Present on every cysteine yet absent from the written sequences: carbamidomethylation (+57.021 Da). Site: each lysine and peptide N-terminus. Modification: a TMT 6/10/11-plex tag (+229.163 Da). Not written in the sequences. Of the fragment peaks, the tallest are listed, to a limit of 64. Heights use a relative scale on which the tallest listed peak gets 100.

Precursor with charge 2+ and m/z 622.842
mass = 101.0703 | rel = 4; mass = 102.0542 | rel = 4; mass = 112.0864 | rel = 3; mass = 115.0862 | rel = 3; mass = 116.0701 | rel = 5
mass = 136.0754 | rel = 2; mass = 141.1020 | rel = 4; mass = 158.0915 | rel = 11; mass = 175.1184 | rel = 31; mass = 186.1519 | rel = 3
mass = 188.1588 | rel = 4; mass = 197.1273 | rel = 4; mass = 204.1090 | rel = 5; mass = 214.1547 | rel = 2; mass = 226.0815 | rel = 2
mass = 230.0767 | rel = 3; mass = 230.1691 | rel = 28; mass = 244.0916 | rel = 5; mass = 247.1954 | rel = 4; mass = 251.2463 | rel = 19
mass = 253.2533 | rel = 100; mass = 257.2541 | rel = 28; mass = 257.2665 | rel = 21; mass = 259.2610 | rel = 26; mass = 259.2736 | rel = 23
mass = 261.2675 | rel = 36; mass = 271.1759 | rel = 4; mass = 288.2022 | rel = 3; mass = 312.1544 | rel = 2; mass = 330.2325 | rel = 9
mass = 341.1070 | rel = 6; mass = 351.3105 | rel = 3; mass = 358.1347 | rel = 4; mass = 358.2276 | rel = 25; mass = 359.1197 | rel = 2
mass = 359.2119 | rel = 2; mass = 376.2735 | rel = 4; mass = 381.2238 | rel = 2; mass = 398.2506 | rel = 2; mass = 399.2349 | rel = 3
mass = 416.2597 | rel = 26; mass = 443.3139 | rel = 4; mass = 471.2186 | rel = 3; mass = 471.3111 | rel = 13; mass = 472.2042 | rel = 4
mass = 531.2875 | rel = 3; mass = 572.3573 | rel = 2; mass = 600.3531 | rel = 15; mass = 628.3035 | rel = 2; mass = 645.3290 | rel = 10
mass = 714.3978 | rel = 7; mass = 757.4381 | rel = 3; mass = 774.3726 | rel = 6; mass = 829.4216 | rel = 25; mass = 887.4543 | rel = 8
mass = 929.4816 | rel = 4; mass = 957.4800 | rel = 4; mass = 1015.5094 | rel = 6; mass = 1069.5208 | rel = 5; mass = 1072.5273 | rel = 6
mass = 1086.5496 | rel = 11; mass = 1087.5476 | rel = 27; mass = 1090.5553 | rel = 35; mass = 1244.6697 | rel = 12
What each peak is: 175.1184 y1, 230.1691 cleaved tag, 416.2597 y3, 829.4216 b5, 358.2276 b1, 600.3531 b3, 471.3111 b2, 1244.6697 prec, 158.0915 y1-17, 645.3290 y5, 330.2325 a1, 887.4543 y7, 714.3978 b4, 774.3726 y6, 341.1070 int(END-18), 271.1759 y2-17, 929.4816 a6, 957.4800 b6, 101.0703 Q immonium, 102.0542 E immonium, 472.2042 int(LEND), 443.3139 a2, 358.1347 int(NDQ), 531.2875 y4, 399.2349 y3-17, 288.2022 y2, 471.2186 int(NDQL), 112.0864 R-17 immonium, 359.1197 int(END), 572.3573 a3, 628.3035 y5-17, 398.2506 y3-18
Possible peptides: {"QLENDQLR": "99%"}
Monoisotopic mass: 1243.6724 Da
Matched intensity: 41%
Bonds covered: 7 of 7
Protein's organism: Mytilus galloprovincialis
Residues the ladder does not order: none

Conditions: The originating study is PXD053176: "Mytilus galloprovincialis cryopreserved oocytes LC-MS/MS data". The material is from Mytilus galloprovincialis. Experimental condition: material: oocytes; multiplexed conditions: seawater control, DMSO 1.5 M, ethylene glycol 1.5 M, each cryoprotectant with flash freezing or monitored slow freezing; fraction: 1. Digestion enzyme: trypsin. The instrument was LTQ Orbitrap Elite.